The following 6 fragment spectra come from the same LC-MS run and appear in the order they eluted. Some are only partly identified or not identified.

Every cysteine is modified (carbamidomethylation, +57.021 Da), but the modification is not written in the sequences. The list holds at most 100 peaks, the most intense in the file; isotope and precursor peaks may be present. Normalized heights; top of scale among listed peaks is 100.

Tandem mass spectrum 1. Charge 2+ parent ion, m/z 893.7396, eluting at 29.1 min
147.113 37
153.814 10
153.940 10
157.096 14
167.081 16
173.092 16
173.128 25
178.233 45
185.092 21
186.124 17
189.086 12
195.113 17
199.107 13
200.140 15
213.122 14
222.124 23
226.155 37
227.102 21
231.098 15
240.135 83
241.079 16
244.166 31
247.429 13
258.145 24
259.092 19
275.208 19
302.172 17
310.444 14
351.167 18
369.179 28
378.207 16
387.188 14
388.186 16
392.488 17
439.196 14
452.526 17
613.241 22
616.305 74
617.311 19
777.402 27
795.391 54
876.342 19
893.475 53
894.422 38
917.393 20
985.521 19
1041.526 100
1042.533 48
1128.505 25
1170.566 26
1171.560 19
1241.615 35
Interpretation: none found

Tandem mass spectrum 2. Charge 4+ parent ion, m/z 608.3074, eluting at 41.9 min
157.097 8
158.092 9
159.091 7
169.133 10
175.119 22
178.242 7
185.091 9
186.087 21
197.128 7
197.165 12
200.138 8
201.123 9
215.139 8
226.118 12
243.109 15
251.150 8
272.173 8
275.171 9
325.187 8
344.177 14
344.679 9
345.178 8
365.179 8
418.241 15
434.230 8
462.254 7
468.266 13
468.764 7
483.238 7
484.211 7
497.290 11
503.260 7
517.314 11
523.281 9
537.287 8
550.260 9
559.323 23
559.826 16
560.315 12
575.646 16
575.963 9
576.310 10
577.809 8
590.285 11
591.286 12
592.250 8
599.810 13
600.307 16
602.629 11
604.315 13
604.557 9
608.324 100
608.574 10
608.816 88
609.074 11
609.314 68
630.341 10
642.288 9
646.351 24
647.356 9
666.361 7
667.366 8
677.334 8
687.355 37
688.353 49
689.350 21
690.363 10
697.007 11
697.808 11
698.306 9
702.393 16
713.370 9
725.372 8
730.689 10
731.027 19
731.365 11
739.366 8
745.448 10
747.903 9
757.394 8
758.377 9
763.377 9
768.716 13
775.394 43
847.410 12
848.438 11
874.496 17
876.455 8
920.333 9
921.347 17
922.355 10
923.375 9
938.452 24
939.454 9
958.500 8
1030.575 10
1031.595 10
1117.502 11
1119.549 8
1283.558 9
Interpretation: unassigned

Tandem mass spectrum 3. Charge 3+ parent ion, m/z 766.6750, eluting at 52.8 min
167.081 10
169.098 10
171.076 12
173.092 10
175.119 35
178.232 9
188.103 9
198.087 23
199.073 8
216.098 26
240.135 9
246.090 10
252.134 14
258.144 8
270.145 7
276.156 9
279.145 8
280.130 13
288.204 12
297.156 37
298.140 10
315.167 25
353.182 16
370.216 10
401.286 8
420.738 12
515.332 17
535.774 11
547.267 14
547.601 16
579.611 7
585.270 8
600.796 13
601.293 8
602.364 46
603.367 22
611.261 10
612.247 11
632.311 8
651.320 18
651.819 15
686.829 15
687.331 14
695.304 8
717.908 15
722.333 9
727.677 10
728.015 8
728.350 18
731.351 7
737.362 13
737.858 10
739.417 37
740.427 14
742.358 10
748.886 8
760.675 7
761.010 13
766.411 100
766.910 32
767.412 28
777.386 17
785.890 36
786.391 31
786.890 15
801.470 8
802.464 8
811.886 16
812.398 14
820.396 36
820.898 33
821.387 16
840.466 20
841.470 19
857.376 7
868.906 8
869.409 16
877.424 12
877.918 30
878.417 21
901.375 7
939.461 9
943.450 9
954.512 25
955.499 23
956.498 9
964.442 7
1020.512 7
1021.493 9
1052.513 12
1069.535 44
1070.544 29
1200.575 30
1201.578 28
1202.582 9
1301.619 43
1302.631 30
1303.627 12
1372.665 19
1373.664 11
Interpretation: unassigned

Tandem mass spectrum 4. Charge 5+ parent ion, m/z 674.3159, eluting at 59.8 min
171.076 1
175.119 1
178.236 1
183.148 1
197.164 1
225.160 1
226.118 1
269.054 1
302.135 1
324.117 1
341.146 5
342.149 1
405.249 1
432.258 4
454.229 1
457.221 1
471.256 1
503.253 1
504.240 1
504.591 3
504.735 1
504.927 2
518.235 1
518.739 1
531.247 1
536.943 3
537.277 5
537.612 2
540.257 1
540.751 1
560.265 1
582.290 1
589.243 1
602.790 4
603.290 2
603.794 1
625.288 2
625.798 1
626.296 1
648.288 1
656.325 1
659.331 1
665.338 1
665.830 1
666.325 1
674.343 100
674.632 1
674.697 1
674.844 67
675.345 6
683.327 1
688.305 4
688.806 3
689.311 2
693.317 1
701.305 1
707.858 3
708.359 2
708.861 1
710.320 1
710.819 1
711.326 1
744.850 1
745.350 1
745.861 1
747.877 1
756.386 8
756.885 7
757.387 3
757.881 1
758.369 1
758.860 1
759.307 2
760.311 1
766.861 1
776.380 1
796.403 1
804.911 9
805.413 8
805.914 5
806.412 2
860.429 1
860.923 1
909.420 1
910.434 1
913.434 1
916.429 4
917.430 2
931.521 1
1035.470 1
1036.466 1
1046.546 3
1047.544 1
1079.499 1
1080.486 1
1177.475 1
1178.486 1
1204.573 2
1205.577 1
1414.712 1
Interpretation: unassigned

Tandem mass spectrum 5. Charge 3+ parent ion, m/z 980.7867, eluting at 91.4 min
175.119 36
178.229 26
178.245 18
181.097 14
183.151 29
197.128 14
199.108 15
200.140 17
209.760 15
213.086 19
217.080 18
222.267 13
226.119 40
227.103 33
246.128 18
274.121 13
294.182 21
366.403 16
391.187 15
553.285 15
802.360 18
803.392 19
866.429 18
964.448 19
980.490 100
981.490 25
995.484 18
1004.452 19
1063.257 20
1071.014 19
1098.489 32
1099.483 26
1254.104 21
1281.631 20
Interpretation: not identified

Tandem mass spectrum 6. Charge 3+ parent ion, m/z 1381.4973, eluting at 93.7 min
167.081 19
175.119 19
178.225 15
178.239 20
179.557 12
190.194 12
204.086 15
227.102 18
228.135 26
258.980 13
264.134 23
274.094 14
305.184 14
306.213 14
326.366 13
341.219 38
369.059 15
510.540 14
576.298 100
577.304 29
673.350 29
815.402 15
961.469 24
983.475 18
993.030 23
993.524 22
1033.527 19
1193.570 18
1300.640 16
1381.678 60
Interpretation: unidentified

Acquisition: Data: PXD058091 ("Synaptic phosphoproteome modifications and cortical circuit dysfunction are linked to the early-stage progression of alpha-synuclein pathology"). Species sampled: Mus musculus. Conditions of this sample: strain: C57; material: sensorimotor cortex homogenate; treatment: monomeric alpha-synuclein (control); time: 3 months post-injection; extract: phosphopeptide enrichment (PolyMAC). Proteins were subjected to digestion with trypsin. The instrument was Orbitrap Fusion Lumos, and the fragmentation method was HCD.